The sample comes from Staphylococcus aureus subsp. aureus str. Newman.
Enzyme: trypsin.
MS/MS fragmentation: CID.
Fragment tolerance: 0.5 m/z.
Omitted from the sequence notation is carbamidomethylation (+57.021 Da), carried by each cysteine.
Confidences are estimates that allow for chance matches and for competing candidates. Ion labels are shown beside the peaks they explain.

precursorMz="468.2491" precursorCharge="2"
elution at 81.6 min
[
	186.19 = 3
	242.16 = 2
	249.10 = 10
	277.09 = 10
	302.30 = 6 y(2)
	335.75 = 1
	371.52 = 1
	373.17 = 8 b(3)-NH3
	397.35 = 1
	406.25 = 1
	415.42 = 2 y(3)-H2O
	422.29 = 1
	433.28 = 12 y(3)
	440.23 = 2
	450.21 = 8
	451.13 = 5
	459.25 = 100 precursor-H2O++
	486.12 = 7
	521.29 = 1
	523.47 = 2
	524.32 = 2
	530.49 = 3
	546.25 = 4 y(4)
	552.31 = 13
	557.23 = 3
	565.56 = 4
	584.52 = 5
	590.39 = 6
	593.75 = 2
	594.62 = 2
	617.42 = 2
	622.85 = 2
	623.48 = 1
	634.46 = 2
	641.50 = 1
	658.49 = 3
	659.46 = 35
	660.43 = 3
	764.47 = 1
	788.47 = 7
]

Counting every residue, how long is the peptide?
Peptide length = 7 residues.

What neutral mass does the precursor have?
That works out to 934.484 Da: (m/z − 1.00728) × 2.

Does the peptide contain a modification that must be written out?
Yes. Mods: a heavy SILAC label on K7.

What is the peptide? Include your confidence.
* QFNLMFK[Label:13C(6)15N(2)], 98%

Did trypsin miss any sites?
No site was missed.